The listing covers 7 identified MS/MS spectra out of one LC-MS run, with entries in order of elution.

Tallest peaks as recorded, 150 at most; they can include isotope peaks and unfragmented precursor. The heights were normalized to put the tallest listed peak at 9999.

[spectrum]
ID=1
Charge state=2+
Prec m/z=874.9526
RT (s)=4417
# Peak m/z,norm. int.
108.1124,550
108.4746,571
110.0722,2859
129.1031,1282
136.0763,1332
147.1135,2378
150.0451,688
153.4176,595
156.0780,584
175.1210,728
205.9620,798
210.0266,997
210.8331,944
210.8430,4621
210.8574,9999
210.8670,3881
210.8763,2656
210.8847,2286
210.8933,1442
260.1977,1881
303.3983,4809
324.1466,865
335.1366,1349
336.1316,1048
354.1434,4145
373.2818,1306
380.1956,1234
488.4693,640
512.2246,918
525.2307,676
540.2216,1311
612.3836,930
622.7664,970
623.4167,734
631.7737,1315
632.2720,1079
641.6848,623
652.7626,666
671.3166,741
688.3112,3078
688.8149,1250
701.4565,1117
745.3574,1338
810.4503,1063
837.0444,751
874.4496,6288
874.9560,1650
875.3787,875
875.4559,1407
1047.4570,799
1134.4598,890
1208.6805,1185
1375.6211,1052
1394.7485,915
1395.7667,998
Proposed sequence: SEHWNQHQSQLIIK at M+1
Confidence: 99%
Calculated monoisotopic mass: 1746.8802 Da
Fragment ions: {"147.1135": "y1 +K", "260.1977": "y2 +I", "373.2818": "y3 +I", "701.4565": "y6 +SQL", "1208.6805": "y10", "1394.7485": "y11 +W", "354.1434": "b3 +SEH", "540.2216": "b4 +W", "1047.4570": "b8", "1134.4598": "b9 +S", "631.7737": "b10(2+) +Q", "1375.6211": "b11 +L", "688.3112": "b11(2+)", "129.1031": "y1-18", "336.1316": "b3-18", "622.7664": "b10-18(2+)", "512.2246": "a4", "874.4496": "precursor(2+)", "110.0722": "H immonium", "632.2720": "b10(2+) iso1", "688.8149": "b11(2+) iso1", "874.9560": "precursor(2+) iso1", "875.4559": "precursor(2+) iso2"}

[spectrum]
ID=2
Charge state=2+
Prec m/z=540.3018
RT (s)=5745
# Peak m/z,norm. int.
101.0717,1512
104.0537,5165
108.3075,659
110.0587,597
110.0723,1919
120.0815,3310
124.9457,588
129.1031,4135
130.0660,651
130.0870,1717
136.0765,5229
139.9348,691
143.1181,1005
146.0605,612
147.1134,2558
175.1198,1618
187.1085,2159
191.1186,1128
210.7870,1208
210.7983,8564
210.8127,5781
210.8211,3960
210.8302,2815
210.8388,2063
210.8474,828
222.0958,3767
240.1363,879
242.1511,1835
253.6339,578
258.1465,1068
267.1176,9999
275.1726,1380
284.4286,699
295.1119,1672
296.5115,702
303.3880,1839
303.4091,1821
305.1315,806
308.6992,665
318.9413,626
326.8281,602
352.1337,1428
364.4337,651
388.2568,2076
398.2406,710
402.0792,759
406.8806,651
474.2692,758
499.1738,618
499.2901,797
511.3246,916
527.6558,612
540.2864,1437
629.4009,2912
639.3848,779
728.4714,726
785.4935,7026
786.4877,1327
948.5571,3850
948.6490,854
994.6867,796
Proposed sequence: MYGVLQLQK
Confidence: 99%
Calculated monoisotopic mass: 1078.5845 Da
Fragment ions: {"147.1134": "y1 +K", "275.1726": "y2 +Q", "388.2568": "y3 +L", "629.4009": "y5 +LQ", "728.4714": "y6 +V", "785.4935": "y7 +G", "948.5571": "y8 +Y", "295.1119": "b2 +MY", "352.1337": "b3 +G", "129.1031": "y1-18", "130.0870": "y1-17", "258.1465": "y2-17", "499.2901": "y4-17", "267.1176": "a2", "242.1511": "internal LQ", "398.2406": "internal GVLQ", "101.0717": "Q immonium", "104.0537": "M immonium", "136.0765": "Y immonium"}

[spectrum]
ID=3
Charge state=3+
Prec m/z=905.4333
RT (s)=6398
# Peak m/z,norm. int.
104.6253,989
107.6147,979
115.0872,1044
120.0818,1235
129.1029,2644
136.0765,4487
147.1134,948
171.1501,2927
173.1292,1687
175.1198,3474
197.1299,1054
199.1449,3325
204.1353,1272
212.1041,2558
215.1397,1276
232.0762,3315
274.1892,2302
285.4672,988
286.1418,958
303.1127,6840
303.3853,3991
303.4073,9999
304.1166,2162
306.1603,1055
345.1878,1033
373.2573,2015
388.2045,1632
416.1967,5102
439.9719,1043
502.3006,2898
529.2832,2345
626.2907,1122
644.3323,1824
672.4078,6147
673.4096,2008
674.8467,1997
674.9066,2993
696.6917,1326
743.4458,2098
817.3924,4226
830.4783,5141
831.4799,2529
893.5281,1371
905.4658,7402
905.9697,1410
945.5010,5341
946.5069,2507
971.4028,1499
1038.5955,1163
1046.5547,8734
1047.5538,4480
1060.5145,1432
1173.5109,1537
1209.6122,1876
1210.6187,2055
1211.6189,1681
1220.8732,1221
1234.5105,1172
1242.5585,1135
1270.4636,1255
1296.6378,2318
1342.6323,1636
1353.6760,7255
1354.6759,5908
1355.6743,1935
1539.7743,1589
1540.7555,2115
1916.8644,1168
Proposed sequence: AC(cam)AILNGC(cam)QGQSVGSYTDSAGLEVVR at M+2
Confidence: 95%
Calculated monoisotopic mass: 2711.2643 Da
Fragment ions: {"175.1198": "y1 +R", "274.1892": "y2 +V", "373.2573": "y3 +V", "502.3006": "y4 +E", "672.4078": "y6 +GL", "743.4458": "y7 +A", "830.4783": "y8 +S", "945.5010": "y9 +D", "1046.5547": "y10 +T", "1209.6122": "y11 +Y", "1296.6378": "y12 +S", "1353.6760": "y13 +G", "1539.7743": "y15 +SV", "232.0762": "b2 +AC(cam)", "303.1127": "b3 +A", "416.1967": "b4 +I", "529.2832": "b5 +L", "1173.5109": "b11", "971.4028": "b9-17", "388.2045": "a4", "171.1501": "internal VV-28", "199.1449": "internal VV", "304.1166": "internal TDS", "136.0765": "Y immonium", "673.4096": "y6 iso1", "831.4799": "y8 iso1", "946.5069": "y9 iso1", "1047.5538": "y10 iso1", "1210.6187": "y11 iso1", "1211.6189": "y11 iso2", "1354.6759": "y13 iso1", "1355.6743": "y13 iso2"}

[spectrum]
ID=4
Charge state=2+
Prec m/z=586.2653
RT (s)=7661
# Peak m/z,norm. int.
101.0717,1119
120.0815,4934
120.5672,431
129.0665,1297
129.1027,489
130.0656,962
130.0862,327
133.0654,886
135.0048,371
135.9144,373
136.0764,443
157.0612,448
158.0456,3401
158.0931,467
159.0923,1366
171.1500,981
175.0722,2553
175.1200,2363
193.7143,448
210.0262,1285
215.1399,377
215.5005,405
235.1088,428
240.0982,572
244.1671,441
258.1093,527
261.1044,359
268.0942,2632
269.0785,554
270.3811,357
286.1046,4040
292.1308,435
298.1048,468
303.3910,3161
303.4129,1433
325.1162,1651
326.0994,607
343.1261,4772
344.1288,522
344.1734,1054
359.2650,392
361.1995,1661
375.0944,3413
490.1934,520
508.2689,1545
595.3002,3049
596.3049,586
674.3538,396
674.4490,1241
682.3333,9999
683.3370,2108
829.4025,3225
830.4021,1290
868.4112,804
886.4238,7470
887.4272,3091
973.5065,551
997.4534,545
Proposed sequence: (fo)-EQGFSSFWR
Confidence: 90%
Calculated monoisotopic mass: 1170.5094 Da
Fragment ions: {"175.1200": "y1 +R", "361.1995": "y2 +W", "508.2689": "y3 +F", "595.3002": "y4 +S", "682.3333": "y5 +S", "829.4025": "y6 +F", "886.4238": "y7 +G", "158.0456": "b1 +(fo)-E", "286.1046": "b2 +Q", "343.1261": "b3 +G", "490.1934": "b4 +F", "158.0931": "y1-17", "344.1734": "y2-17", "868.4112": "y7-18", "997.4534": "y8-17", "268.0942": "b2-18", "269.0785": "b2-17", "325.1162": "b3-18", "326.0994": "b3-17", "258.1093": "a2", "157.0612": "internal SS-18", "175.0722": "internal SS", "235.1088": "internal FS", "292.1308": "internal GFS", "101.0717": "Q immonium", "120.0815": "F immonium", "159.0923": "W immonium", "344.1288": "b3 iso1", "596.3049": "y4 iso1", "683.3370": "y5 iso1", "830.4021": "y6 iso1", "887.4272": "y7 iso1"}

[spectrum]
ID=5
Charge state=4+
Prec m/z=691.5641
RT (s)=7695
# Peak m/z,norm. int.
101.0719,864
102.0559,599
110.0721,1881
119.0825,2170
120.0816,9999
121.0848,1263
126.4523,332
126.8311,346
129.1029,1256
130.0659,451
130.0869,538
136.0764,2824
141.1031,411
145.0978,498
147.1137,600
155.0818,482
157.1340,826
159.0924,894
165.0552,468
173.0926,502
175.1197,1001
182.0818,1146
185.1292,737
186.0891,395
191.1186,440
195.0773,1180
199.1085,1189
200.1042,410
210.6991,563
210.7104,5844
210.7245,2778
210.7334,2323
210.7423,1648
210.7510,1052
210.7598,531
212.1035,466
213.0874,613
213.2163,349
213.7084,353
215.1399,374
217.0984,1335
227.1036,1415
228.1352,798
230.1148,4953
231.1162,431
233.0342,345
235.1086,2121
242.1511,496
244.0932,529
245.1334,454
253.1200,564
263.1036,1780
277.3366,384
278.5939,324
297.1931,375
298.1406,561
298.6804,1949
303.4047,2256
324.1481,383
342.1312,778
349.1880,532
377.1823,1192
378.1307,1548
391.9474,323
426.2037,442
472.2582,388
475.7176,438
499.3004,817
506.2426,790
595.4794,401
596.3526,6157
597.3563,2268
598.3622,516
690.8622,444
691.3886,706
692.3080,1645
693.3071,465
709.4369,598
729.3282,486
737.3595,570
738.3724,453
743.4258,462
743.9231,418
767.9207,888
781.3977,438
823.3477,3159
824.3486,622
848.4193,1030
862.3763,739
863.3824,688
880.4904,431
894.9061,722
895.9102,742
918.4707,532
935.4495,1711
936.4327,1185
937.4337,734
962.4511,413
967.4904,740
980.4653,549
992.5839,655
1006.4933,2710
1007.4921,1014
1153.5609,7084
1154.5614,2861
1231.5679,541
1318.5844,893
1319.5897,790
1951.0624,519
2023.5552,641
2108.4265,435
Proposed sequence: FDDPEAQAVFWHSSAHIMGEAMER at M+2
Confidence: 90%
Calculated monoisotopic mass: 2760.2061 Da
Fragment ions: {"175.1197": "y1 +R", "506.2426": "y4 +AME", "823.3477": "y7 +MGE", "936.4327": "y8 +I", "1231.5679": "y11 +SAH", "1318.5844": "y12 +S", "894.9061": "y15(2+) +FWH", "263.1036": "b2 +FD", "378.1307": "b3 +D", "235.1086": "a2", "298.1406": "internal PEA", "342.1312": "internal DPE", "426.2037": "internal PEAQ", "101.0719": "Q immonium", "102.0559": "E immonium", "110.0721": "H immonium", "120.0816": "F immonium", "159.0924": "W immonium", "121.0848": "F immonium iso1", "824.3486": "y7 iso1", "937.4337": "y8 iso1", "1319.5897": "y12 iso1"}

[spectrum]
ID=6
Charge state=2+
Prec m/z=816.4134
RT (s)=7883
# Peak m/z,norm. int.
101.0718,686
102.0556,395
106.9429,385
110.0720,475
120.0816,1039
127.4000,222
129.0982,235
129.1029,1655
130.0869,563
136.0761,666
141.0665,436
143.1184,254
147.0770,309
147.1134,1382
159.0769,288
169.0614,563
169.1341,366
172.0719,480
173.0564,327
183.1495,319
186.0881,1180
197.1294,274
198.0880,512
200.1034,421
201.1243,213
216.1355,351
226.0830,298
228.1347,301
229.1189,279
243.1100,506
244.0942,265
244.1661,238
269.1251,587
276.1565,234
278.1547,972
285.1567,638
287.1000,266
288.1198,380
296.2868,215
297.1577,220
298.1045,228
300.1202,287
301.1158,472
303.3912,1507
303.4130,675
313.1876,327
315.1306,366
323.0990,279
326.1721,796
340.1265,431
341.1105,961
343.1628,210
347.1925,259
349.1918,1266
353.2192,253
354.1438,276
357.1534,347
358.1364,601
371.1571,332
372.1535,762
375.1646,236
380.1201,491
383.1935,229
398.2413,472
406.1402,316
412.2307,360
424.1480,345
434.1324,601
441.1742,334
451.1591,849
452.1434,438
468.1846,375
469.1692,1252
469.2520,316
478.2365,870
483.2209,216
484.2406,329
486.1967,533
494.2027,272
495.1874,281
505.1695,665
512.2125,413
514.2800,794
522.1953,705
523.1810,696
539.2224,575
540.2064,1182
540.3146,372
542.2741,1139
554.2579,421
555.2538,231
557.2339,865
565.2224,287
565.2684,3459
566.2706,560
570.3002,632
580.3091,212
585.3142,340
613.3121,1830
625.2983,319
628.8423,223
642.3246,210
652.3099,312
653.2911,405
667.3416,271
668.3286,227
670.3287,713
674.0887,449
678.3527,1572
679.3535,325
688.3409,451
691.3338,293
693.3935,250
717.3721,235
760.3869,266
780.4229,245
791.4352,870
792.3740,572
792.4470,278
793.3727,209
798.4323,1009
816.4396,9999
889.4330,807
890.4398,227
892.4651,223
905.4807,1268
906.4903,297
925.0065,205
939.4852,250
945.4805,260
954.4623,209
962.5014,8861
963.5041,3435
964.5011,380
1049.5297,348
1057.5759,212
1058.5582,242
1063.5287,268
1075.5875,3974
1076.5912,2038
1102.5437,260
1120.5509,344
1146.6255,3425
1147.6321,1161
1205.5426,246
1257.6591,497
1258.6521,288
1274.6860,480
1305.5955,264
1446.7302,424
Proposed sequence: ANGDQAIGNLISEAMK
Confidence: 99%
Calculated monoisotopic mass: 1630.7985 Da
Fragment ions: {"147.1134": "y1 +K", "278.1547": "y2 +M", "349.1918": "y3 +A", "478.2365": "y4 +E", "565.2684": "y5 +S", "678.3527": "y6 +I", "791.4352": "y7 +L", "905.4807": "y8 +N", "962.5014": "y9 +G", "1075.5875": "y10 +I", "1146.6255": "y11 +A", "1274.6860": "y12 +Q", "1446.7302": "y14 +GD", "186.0881": "b2 +AN", "243.1100": "b3 +G", "358.1364": "b4 +D", "486.1967": "b5 +Q", "557.2339": "b6 +A", "954.4623": "b10", "129.1029": "y1-18", "130.0869": "y1-17", "945.4805": "y9-17", "1057.5759": "y10-18", "1058.5582": "y10-17", "1257.6591": "y12-17", "628.8423": "y12-18(2+)", "169.0614": "b2-17", "226.0830": "b3-17", "340.1265": "b4-18", "341.1105": "b4-17", "468.1846": "b5-18", "469.1692": "b5-17", "539.2224": "b6-18", "540.2064": "b6-17", "652.3099": "b7-18", "653.2911": "b7-17", "172.0719": "internal NG", "173.0564": "internal GD", "200.1034": "internal QA", "201.1243": "internal IS", "228.1347": "internal NL", "244.0942": "internal DQ", "285.1567": "internal IGN", "287.1000": "internal NGD", "288.1198": "internal SEA", "301.1158": "internal GDQ", "313.1876": "internal QAI", "315.1306": "internal DQA", "372.1535": "internal GDQA", "398.2413": "internal IGNL", "101.0718": "Q immonium", "102.0556": "E immonium", "566.2706": "y5 iso1", "679.3535": "y6 iso1", "906.4903": "y8 iso1", "963.5041": "y9 iso1", "964.5011": "y9 iso2", "1076.5912": "y10 iso1", "1147.6321": "y11 iso1", "1258.6521": "y12-17 iso1"}

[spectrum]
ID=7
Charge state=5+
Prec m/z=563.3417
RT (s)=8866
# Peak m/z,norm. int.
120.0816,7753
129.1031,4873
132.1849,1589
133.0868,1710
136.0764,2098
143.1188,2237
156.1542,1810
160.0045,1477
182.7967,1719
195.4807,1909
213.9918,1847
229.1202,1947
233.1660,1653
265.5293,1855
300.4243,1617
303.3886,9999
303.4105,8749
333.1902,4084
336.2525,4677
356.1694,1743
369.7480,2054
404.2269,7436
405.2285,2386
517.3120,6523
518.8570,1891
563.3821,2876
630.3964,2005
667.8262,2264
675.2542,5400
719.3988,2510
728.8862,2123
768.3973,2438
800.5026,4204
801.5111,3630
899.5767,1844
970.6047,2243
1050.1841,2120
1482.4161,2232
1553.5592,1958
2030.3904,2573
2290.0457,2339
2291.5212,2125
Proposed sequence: KIPLGHTPTVLNTAVADLAVGLLIAASR at M+1
Confidence: 85%
Other contenders: anything else (prob. 15%)
Calculated monoisotopic mass: 2810.6382 Da
Fragment ions: {"333.1902": "y3 +ASR", "404.2269": "y4 +A", "517.3120": "y5 +I", "630.3964": "y6 +L", "800.5026": "y8 +GL", "899.5767": "y9 +V", "970.6047": "y10 +A", "405.2285": "internal PLGH", "801.5111": "y8 iso1"}

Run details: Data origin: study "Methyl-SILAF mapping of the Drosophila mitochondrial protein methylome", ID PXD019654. The sample derives from Drosophila melanogaster. The digest was prepared with trypsin. Tandem mass spectra were obtained by HCD.